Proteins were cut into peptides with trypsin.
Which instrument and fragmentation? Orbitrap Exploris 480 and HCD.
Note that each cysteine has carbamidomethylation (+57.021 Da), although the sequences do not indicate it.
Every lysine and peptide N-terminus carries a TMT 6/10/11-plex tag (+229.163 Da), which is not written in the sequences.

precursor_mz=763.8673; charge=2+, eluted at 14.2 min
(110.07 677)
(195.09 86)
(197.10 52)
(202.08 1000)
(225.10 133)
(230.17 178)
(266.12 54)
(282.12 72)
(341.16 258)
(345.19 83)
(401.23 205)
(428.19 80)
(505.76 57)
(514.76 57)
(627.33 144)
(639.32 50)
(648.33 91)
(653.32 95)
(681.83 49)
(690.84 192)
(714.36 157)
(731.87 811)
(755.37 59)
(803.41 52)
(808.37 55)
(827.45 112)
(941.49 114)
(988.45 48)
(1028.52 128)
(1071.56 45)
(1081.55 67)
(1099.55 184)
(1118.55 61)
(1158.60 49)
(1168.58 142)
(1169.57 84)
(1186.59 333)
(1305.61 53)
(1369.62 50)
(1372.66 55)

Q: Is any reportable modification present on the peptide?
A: Modifications to report: none.

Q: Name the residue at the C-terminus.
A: Glycine, i.e. G.

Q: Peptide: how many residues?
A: The peptide is 14 residues long.

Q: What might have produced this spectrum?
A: GNPESLNSASHGAG (confidence 90%)

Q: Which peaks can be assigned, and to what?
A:
- 110.07: imm(H)
- 1186.59: b10+
- 341.16: y4+
- 401.23: b2+
- 690.84: b12++
- 1099.55: b9+
- 230.17: cleaved tag
- 714.36: b5+
- 627.33: b4+
- 1168.58: b10-H2O+
- 225.10: internal SH
- 1028.52: b8+
- 941.49: b7+
- 827.45: b6+
- 653.32: b11-H2O++
- 195.09: internal HG
- 1169.57: b10-NH3+
- 428.19: y5+
- 282.12: internal SHG
- 1081.55: b9-H2O+
- 266.12: internal HGA
- 197.10: internal SH-CO
- 681.83: b12-H2O++
- 1158.60: a10+
- 1071.56: a9+

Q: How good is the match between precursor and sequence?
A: By calculation the m/z is 763.8735, which means an error of -8.1 ppm.

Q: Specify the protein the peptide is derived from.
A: 3'-phosphate/5'-hydroxy nucleic acid ligase (EG352_13880, A0AAD1DWZ7, Chryseobacterium indologenes), residues 381 to 394; the same sequence is also encoded elsewhere (other genes: 1).

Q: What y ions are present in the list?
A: y4 and y5.